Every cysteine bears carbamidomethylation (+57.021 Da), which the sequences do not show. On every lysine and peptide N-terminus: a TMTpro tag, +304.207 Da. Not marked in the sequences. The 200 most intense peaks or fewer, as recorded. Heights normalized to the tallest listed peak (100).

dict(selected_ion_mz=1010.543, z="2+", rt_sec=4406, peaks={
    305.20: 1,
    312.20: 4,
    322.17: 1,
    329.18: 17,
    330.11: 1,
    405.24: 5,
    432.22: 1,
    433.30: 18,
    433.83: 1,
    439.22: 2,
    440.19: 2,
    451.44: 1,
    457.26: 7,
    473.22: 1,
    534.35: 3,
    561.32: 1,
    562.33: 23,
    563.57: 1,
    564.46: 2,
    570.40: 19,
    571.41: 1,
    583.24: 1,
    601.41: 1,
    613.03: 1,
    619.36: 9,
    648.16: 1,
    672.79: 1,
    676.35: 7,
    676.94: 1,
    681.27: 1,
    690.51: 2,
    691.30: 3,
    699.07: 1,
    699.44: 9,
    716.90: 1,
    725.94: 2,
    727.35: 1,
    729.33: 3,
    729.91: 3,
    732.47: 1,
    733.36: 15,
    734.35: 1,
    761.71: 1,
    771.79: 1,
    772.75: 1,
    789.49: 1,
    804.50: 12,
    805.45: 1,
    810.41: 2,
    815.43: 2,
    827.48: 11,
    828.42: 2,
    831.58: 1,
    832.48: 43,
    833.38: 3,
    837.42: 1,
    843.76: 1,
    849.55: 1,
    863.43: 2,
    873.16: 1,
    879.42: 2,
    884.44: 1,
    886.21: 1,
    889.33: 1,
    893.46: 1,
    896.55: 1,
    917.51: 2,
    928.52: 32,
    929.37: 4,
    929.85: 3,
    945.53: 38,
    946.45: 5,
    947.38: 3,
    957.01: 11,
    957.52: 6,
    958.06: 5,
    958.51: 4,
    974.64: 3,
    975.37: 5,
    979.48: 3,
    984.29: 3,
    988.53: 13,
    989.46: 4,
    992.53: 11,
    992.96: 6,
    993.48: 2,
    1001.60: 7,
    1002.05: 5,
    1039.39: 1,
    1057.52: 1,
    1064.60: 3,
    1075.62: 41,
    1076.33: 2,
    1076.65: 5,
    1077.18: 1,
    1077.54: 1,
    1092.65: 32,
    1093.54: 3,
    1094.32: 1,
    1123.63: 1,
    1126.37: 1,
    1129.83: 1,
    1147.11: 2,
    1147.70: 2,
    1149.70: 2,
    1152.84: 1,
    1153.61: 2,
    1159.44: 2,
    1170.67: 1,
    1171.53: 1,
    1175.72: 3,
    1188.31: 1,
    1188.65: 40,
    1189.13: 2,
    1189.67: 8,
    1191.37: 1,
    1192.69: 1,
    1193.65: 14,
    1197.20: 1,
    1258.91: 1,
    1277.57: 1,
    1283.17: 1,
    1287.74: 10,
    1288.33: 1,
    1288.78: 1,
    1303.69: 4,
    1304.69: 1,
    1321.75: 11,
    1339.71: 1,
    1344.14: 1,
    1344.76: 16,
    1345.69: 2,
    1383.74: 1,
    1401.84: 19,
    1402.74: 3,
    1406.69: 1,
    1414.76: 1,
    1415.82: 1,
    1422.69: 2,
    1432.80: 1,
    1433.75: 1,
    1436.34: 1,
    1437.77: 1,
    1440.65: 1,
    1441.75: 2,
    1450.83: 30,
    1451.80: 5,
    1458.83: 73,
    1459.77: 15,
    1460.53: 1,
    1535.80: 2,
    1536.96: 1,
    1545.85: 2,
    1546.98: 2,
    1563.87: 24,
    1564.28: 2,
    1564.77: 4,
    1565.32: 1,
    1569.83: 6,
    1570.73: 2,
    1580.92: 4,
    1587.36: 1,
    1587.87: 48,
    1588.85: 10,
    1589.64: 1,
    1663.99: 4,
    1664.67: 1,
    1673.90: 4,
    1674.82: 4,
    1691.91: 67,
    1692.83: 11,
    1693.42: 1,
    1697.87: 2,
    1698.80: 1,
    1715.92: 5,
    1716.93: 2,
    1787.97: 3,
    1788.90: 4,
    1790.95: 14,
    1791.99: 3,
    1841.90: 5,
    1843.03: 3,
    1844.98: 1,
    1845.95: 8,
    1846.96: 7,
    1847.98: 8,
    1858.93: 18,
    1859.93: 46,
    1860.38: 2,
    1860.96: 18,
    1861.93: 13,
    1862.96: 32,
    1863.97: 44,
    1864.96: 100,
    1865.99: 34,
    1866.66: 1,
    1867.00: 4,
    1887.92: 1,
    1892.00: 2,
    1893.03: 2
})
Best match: QEGGGVLFTQELQPGR (high, 99%)
Modifications: only the fixed ones
Calculated monoisotopic mass: 2019.0710 Da
Protein match: Putative secreted alkaline phosphatase (KY5_0421, A0A291Q135)
Species: Streptomyces formicae
Neutral mass: 2019.071 Da
Residues the ladder does not order: none
Annotation:
y3-NH3 312.20
y3 329.18
a1 405.24
b1 433.30
y4-NH3 440.19
y4 457.26
a2 534.35
b2 562.33
y5 570.40
y5 M+1 571.41
b3 619.36
b4 676.35
y6 699.44
y14++ 729.91
b5 733.36
b5 M+1 734.35
a6 804.50
y7 827.48
y7 M+1 828.42
b6 832.48
b6 M+1 833.38
a7 917.51
y8 928.52
y8 M+1 929.37
b7 945.53
b7 M+1 946.45
parent-H2O++ 1001.60
a8 1064.60
y9 1075.62
b8 1092.65
b8 M+1 1093.54
b9-H2O 1175.72
y10 1188.65
b9 1193.65
y11 1287.74
b10-H2O 1303.69
b10 1321.75
y12 1344.76
y12 M+1 1345.69
y13 1401.84
y13 M+1 1402.74
b11 1450.83
b11 M+1 1451.80
y14 1458.83
y14 M+1 1459.77
b12 1563.87
y15-H2O 1569.83
y15-H2O M+1 1570.73
y15 1587.87
y15 M+1 1588.85
a13 1663.99
b13-H2O 1673.90
b13 1691.91
b13 M+1 1692.83
b14 1788.90
b15 1845.95
b15 M+1 1846.96

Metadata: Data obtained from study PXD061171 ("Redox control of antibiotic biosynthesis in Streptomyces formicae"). The sample was prepared from Streptomyces formicae. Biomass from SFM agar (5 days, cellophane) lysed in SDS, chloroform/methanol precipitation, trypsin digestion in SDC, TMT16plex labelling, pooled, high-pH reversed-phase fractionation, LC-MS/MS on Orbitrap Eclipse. Conditions of this sample: material: whole-cell biomass; medium: SFM agar; time: 5 days growth. Cleaved with trypsin. Instrument: Orbitrap Eclipse; fragmentation: CID. Fragments were measured at unit resolution, so match them within 0.5 m/z.